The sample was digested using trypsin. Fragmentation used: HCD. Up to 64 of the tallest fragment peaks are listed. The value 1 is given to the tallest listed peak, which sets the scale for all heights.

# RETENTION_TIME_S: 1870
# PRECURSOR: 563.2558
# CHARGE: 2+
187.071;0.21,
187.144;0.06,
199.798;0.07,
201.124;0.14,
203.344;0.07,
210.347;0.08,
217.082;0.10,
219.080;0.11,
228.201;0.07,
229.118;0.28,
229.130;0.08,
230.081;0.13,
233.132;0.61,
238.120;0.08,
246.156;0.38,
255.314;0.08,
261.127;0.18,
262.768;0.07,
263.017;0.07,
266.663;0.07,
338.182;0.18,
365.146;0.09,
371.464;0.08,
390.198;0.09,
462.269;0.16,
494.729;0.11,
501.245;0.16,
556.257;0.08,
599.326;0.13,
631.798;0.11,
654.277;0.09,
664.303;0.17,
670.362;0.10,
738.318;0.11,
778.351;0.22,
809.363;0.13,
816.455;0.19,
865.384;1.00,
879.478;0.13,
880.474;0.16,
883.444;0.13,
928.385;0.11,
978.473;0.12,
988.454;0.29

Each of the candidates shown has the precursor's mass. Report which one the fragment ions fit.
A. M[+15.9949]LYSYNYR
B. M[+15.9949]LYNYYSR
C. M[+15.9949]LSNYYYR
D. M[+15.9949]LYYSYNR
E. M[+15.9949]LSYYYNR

C. For the b and y ions, the match counts are 4 for A, 3 for B, 7 for C, 3 for D and 4 for E.

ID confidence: firm
Identified fragments: y6 = 865.384; a2 = 233.132; y5 = 778.351; b2 = 261.127; y2 = 338.182; y4 = 664.303; y3 = 501.245; y7 = 978.473; internal-SNY = 365.146